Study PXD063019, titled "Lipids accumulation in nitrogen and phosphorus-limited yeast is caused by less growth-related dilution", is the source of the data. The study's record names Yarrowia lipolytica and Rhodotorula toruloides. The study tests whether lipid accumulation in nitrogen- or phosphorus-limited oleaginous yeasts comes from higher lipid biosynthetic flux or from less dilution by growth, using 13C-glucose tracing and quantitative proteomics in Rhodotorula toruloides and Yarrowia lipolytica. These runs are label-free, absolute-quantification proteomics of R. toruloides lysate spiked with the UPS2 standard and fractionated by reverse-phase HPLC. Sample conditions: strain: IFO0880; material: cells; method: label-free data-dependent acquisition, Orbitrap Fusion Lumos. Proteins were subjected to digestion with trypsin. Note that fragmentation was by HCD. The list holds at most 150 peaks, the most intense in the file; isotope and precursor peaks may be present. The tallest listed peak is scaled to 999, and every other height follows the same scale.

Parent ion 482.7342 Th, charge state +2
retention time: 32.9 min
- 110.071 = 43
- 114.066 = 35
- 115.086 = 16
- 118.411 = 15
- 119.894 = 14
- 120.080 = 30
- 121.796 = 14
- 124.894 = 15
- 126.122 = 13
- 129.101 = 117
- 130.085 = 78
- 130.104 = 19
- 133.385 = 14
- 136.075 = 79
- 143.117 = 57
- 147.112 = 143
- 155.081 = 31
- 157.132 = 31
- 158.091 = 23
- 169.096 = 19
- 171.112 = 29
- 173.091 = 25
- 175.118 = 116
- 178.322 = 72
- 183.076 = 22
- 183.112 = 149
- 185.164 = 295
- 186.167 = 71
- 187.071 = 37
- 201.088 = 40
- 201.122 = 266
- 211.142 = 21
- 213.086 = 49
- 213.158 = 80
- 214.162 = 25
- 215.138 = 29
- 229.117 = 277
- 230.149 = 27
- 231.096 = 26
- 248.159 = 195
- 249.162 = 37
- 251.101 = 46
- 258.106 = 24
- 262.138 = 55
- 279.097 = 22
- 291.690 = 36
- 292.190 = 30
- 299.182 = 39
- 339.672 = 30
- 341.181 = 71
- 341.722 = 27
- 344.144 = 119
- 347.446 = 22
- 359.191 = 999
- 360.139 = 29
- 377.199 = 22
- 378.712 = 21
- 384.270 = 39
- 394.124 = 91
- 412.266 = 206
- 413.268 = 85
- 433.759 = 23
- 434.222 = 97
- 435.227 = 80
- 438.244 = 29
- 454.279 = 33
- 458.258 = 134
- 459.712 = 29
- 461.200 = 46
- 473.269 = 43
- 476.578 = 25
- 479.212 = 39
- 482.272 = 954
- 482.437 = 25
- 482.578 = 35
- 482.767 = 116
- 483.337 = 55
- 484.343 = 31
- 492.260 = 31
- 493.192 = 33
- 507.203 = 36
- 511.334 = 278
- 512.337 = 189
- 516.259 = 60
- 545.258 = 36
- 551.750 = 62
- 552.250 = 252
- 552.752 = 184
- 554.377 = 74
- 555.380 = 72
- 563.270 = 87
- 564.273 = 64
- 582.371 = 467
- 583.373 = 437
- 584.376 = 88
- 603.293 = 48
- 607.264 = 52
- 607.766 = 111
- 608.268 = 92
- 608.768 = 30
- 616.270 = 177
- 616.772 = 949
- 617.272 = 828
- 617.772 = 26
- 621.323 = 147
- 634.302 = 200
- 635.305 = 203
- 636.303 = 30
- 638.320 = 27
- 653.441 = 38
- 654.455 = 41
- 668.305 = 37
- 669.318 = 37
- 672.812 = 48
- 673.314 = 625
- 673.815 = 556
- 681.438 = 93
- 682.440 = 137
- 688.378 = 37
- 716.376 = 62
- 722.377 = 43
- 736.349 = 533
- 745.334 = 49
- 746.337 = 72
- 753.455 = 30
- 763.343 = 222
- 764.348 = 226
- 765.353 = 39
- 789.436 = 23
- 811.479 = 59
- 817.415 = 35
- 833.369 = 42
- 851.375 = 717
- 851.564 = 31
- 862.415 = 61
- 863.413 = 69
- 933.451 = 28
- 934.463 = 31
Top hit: LDDYVPDK
Assignment confidence: 0.99
Mods: none; Monoisotopic mass: 963.4549 Da; Precursor mass error: -1.1 ppm; Matched intensity: 25%; Order taken from the database: none
Fragment assignments: 129.101 [y1-H2O]; 130.085 [y1-NH3]; 130.104 [y1-H2O iso1]; 136.075 [imm. Y]; 147.112 [y1]; 201.122 [a2]; 229.117 [b2]; 262.138 [y2]; 341.181 [y3-H2O]; 344.144 [b3]; 359.191 [y3]; 394.124 [int(DDY)]; 458.258 [y4]; 479.212 [a4]; 493.192 [int(DDYV)]; 507.203 [b4]; 621.323 [y5]; 736.349 [y6]; 833.369 [y7-H2O]; 851.375 [y7]
Further peaks fit a co-eluting peptide: RAAIVAVEAEGETK [z=3] - 248.159 [y2]; 299.182 [b3]; 377.199 [y3]; 412.266 [b4]; 434.222 [y4]; 511.334 [b5]; 582.371 [b6]; 634.302 [y6]; 681.438 [b7]; 763.343 [y7]; 862.415 [y8]; 933.451 [y9]